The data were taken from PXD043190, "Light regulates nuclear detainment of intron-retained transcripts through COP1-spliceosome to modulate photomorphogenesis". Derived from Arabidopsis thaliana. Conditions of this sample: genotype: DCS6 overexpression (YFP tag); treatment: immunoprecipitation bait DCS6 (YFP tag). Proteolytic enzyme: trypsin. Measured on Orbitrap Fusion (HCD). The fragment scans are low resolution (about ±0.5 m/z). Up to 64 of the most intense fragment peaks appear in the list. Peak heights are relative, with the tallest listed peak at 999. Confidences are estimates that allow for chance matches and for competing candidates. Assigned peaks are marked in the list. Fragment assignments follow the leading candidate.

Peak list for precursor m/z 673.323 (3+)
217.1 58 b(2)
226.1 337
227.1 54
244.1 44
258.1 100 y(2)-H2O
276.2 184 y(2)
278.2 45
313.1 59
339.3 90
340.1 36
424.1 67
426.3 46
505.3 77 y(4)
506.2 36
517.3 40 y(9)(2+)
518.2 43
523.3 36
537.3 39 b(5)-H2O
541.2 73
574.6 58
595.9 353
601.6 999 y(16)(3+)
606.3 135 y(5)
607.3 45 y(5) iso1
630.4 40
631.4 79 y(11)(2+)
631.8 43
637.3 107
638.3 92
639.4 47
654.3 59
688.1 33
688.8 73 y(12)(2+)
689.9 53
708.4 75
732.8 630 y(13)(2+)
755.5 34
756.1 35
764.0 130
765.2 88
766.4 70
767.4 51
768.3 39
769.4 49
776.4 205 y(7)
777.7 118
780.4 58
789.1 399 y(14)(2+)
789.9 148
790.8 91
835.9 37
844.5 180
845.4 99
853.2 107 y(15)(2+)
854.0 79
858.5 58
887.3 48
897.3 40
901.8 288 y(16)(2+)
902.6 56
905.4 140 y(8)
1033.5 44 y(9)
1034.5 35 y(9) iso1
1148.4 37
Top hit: ESPQLSDIDKEGITNDEK, 0.99
Modifications: none | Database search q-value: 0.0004 | Neutral mass: 2016.947 Da | Order not shown by the fragments: E1-S2, I8-D9, G12-I13, N15-D16, E17-K18